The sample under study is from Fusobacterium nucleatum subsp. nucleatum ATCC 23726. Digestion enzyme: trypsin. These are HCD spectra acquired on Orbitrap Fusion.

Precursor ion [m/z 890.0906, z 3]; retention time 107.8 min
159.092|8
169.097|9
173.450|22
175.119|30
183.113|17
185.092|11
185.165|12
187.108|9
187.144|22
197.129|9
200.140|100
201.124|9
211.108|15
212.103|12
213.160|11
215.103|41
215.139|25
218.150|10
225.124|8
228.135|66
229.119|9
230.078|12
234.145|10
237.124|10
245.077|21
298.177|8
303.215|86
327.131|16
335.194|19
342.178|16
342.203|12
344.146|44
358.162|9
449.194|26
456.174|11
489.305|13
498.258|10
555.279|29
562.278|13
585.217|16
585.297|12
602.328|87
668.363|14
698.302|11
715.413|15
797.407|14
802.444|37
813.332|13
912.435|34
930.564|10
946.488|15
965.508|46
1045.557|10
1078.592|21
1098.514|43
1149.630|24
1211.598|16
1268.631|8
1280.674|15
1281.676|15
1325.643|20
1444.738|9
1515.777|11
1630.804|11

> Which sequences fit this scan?
NINPNDEEIDAYMALYSIPSDKR, almost certain

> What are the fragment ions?
175.119: y(1), 303.215: y(2), 602.328: y(5), 715.413: y(6), 802.444: y(7), 965.508: y(8), 1078.592: y(9), 1149.630: y(10), 1280.674: y(11), 228.135: b(2), 342.178: b(3), 585.297: y(5)-NH3, 211.108: b(2)-NH3, 200.140: a(2), 183.113: SI-H2O internal, 185.092: PS internal, 201.124: SI internal, 212.103: NP internal, 229.119: ID internal, 230.078: ND internal, 245.077: DE internal, 298.177: SIP internal, 327.131: PND internal, 358.162: EID internal, 456.174: PNDE internal, 585.217: PNDEE internal, 698.302: PNDEEI internal, 1281.676: y(11) iso1

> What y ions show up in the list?
y1, y2, y5, y6, y7, y8, y9, y10 and y11.

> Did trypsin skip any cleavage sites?
1 in total, after K22.

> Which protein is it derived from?
peptidylprolyl isomerase (HMPREF0397_0661, D5RBS6), residues 159 to 181.